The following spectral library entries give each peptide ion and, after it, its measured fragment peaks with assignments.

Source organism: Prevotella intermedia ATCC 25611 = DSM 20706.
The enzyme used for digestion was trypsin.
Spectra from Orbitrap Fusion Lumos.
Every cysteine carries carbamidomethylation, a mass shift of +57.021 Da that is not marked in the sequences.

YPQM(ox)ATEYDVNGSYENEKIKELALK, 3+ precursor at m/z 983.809
129.102 ... 508 (y1-H2O+)
130.086 ... 222 (y1-NH3+)
136.075 ... 999 (immonium Y)
147.113 ... 432 (y1+)
198.123 ... 103 (internal-PQ-CO)
223.108 ... 110
226.118 ... 440 (internal-PQ)
231.098 ... 102 (internal-TE)
233.128 ... 342 (a2+)
241.093 ... 108
242.186 ... 98 (y2-H2O+)
259.075 ... 103
260.197 ... 430 (y2+)
261.124 ... 195 (b2+)
279.098 ... 185 (internal-YD)
293.113 ... 125 (internal-EY)
309.156 ... 125
331.234 ... 332 (y3+)
373.155 ... 233 (internal-PQM(ox))
389.182 ... 213 (b3+)
413.149 ... 142
442.267 ... 109 (internal-KELA)
444.191 ... 175 (internal-PQM(ox)A)
444.319 ... 245 (y4+)
472.220 ... 124 (b4-CH4SO+)
509.189 ... 106 (internal-TEYD)
527.230 ... 110
536.216 ... 191 (b4+)
555.350 ... 241 (y5-H2O+)
573.361 ... 242 (y5+)
607.256 ... 165 (b5+)
674.282 ... 107 (internal-PQM(ox)ATE)
683.444 ... 109 (y6-H2O+)
693.289 ... 109
701.456 ... 364 (y6+)
708.304 ... 114 (b6+)
773.347 ... 121 (b7-CH4SO+)
796.529 ... 132 (y7-H2O+)
814.541 ... 240 (y7+)
837.345 ... 306 (b7+)
868.465 ... 215 (y15++)
918.002 ... 158 (y16++)
926.534 ... 104
929.459 ... 115 (y24+++)
942.635 ... 239 (y8+)
952.373 ... 176
962.481 ... 130 (precursor-CH4SO+++)
975.511 ... 138 (y17++)
1039.612 ... 103
1051.437 ... 219 (b9-CH4SO+)
1057.046 ... 151 (y18++)
1071.680 ... 112 (y9+)
1115.436 ... 569 (b9+)
1168.665 ... 140
1172.591 ... 222
1185.720 ... 299 (y10+)
1207.608 ... 142 (y21++)
1214.503 ... 133 (b10+)
1249.626 ... 156
1314.761 ... 228 (y11+)
1476.752 ... 107
1477.817 ... 184 (y12+)
1621.880 ... 180 (y14+)
1735.923 ... 164 (y15+)
Confidence: secure, 98%

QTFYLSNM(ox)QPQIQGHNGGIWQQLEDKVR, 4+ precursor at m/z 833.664
110.071 ... 198 (immonium H)
120.080 ... 364 (immonium F)
129.102 ... 369
136.075 ... 905 (immonium Y)
140.070 ... 91
147.113 ... 118
159.091 ... 301 (immonium W)
175.119 ... 269 (y1+)
183.149 ... 158
185.092 ... 146
201.123 ... 93 (internal-LS)
202.118 ... 134 (a2+)
212.103 ... 228 (b2-H2O+)
213.087 ... 82 (b2-NH3+)
226.119 ... 211 (internal-QP)
230.113 ... 291 (b2+)
249.160 ... 97
262.086 ... 94 (internal-NM(ox))
276.100 ... 133 (internal-M(ox)Q)
283.144 ... 180 (internal-FY-CO)
311.140 ... 129 (internal-FY)
339.203 ... 107 (internal-PQI)
342.145 ... 149
349.117 ... 116 (internal-SNM(ox))
359.171 ... 161 (b3-H2O+)
360.156 ... 97 (b3-NH3+)
366.144 ... 129
377.183 ... 84 (b3+)
402.283 ... 314 (y3+)
477.177 ... 111 (internal-SNM(ox)Q)
495.224 ... 156
517.310 ... 172 (y4+)
522.235 ... 125 (b4-H2O+)
523.219 ... 180 (b4-NH3+)
646.352 ... 261 (y5+)
759.436 ... 345 (y6+)
771.905 ... 91 (y13++)
772.065 ... 115
827.064 ... 90
836.394 ... 111 (b7-H2O+)
868.946 ... 247 (y15++)
870.470 ... 196 (y7-NH3+)
887.496 ... 347 (y7+)
924.466 ... 197 (y16-NH3++)
932.978 ... 87 (y16++)
933.473 ... 137 (y16++ isotope)
981.503 ... 106
989.516 ... 129 (y17++)
998.526 ... 109 (y8-NH3+)
1015.553 ... 289 (y8+)
1045.036 ... 138 (y18-NH3++)
1046.036 ... 158
1085.056 ... 109
1092.523 ... 86
1093.561 ... 273 (y19-NH3++)
1102.073 ... 999 (y19++)
1111.499 ... 107
1145.583 ... 97
1146.078 ... 175
1149.576 ... 110
1157.593 ... 272 (y20-NH3++)
1201.632 ... 367 (y9+)
1428.757 ... 194 (y12+)
1542.793 ... 143 (y13+)
Confidence: secure, 99%

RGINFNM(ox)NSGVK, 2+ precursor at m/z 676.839
129.102 ... 107 (y1-H2O+)
130.086 ... 85 (y1-NH3+)
147.112 ... 156 (y1+)
157.108 ... 13
212.103 ... 11
246.181 ... 47 (y2+)
299.218 ... 10 (a3+)
303.202 ... 60 (y3+)
327.213 ... 25 (b3+)
390.234 ... 47 (y4+)
393.205 ... 18
425.204 ... 28 (b7++)
441.257 ... 28 (b4+)
450.227 ... 11
451.203 ... 11
462.718 ... 10
482.225 ... 11 (b8++)
484.737 ... 31
485.231 ... 10
493.742 ... 19
504.277 ... 15 (y5+)
513.248 ... 12
516.737 ... 13 (b9-H2O++)
522.254 ... 14
525.741 ... 14 (b9++)
526.244 ... 16 (b9++ isotope)
560.329 ... 33 (a5+)
588.323 ... 38 (b5+)
609.321 ... 87
626.831 ... 11
627.324 ... 16
627.816 ... 14
631.328 ... 19
635.836 ... 41
636.328 ... 146
644.840 ... 999 (precursor-CH4SO++)
667.833 ... 28 (precursor-H2O++)
668.328 ... 74 (precursor-NH3++)
674.372 ... 36 (a6+)
685.338 ... 12 (b6-NH3+)
702.366 ... 64 (b6+)
757.410 ... 18
785.403 ... 26 (b7-CH4SO+)
802.435 ... 12
845.437 ... 11
849.402 ... 26 (b7+)
899.445 ... 41 (b8-CH4SO+)
958.479 ... 24
963.446 ... 19 (b8+)
986.477 ... 26 (b9-CH4SO+)
1015.500 ... 11
1022.479 ... 10 (a9+)
1026.471 ... 22 (y9+)
1043.497 ... 106 (b10-CH4SO+)
1050.477 ... 21 (b9+)
1097.540 ... 17
1107.495 ... 78 (b10+)
1114.571 ... 88
1125.539 ... 11
1132.572 ... 12 (y11-CH4SO+)
1142.566 ... 80 (b11-CH4SO+)
1160.584 ... 12
1178.570 ... 44 (a11+)
1206.563 ... 40 (b11+)
Confidence: secure, 99%

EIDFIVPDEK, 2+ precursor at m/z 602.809
86.096 ... 196 (immonium L/I)
98.096 ... 43
102.055 ... 37 (a1+)
110.071 ... 151
114.091 ... 61
120.080 ... 382 (immonium F)
129.066 ... 41
129.102 ... 147 (y1-H2O+)
136.075 ... 83
147.113 ... 95 (y1+)
159.091 ... 71
175.119 ... 133
178.244 ... 34
183.113 ... 37
197.128 ... 208 (internal-VP)
199.107 ... 36
201.123 ... 60 (internal-ID-CO)
211.108 ... 83
211.180 ... 210
213.087 ... 45 (internal-PD)
214.118 ... 37
215.139 ... 567 (a2+)
225.123 ... 158 (b2-H2O+)
227.103 ... 68
227.139 ... 39
229.118 ... 85 (internal-ID)
233.164 ... 34 (internal-FI-CO)
235.108 ... 117 (internal-DF-CO)
239.175 ... 128
243.134 ... 82 (b2+)
258.145 ... 110 (y2-H2O+)
261.159 ... 45 (internal-FI)
263.103 ... 130 (internal-DF)
276.155 ... 261 (y2+)
296.151 ... 46
312.155 ... 36 (internal-VPD)
324.146 ... 55
340.150 ... 180 (b3-H2O+)
342.129 ... 115 (internal-PDE)
358.161 ... 62 (b3+)
376.187 ... 129 (internal-IDF)
390.211 ... 46
391.182 ... 75 (y3+)
425.254 ... 37
455.213 ... 38
459.223 ... 74
470.225 ... 60 (y4-H2O+)
487.218 ... 105 (b4-H2O+)
488.235 ... 999 (y4+)
505.229 ... 59 (b4+)
569.292 ... 40 (y5-H2O+)
587.303 ... 377 (y5+)
593.305 ... 81
642.356 ... 383
700.387 ... 156 (y6+)
779.414 ... 125
847.453 ... 85 (y7+)
864.482 ... 64
876.475 ... 35
902.507 ... 40
962.482 ... 181 (y8+)
965.493 ... 193
977.567 ... 75
1064.593 ... 34
Confidence: secure, 99%

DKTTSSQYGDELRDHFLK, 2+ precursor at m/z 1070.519
110.071 ... 151 (immonium H)
129.102 ... 610 (y1-H2O+)
147.113 ... 134 (y1+)
209.092 ... 118
226.118 ... 407 (b2-H2O+)
231.108 ... 134
244.129 ... 466 (b2+)
260.196 ... 225 (y2+)
283.140 ... 204
285.134 ... 185 (internal-HF)
327.165 ... 255 (b3-H2O+)
345.176 ... 367 (b3+)
407.264 ... 295 (y3+)
428.214 ... 240 (b4-H2O+)
446.223 ... 150 (b4+)
544.323 ... 610 (y4+)
686.313 ... 149
748.346 ... 148 (b7+)
815.447 ... 159 (y6+)
845.389 ... 132
848.408 ... 161
853.394 ... 169
867.391 ... 290 (b15++)
883.911 ... 124
911.403 ... 124 (b8+)
918.417 ... 121
926.929 ... 258
927.426 ... 374
928.534 ... 403 (y7+)
931.443 ... 130
931.928 ... 125
932.413 ... 138 (b16-NH3++)
939.948 ... 150 (y16-H2O++)
940.450 ... 286 (y16-NH3++)
940.924 ... 464 (b16++)
948.955 ... 313 (y16++)
983.968 ... 288
997.465 ... 260 (b17++)
997.966 ... 510 (b17++ isotope)
1004.498 ... 164 (y17-NH3++)
1006.472 ... 231
1013.005 ... 343 (y17++)
1053.497 ... 178
1057.576 ... 772 (y8+)
1061.508 ... 362 (precursor-H2O++)
1083.460 ... 254 (b10+)
1101.531 ... 207
1212.607 ... 155 (y10-NH3+)
1229.625 ... 999 (y10+)
1264.591 ... 200
1375.659 ... 148 (y11-NH3+)
1392.684 ... 771 (y11+)
1481.682 ... 144 (b13+)
1503.726 ... 271 (y12-NH3+)
1520.743 ... 242 (y12+)
1521.742 ... 291 (y12+ isotope)
1590.771 ... 168
1596.705 ... 373 (b14+)
1607.777 ... 590 (y13+)
1694.810 ... 425 (y14+)
1705.775 ... 131 (a15+)
1733.769 ... 175 (b15+)
1795.858 ... 367 (y15+)
1896.896 ... 140 (y16+)
Confidence: secure, 99%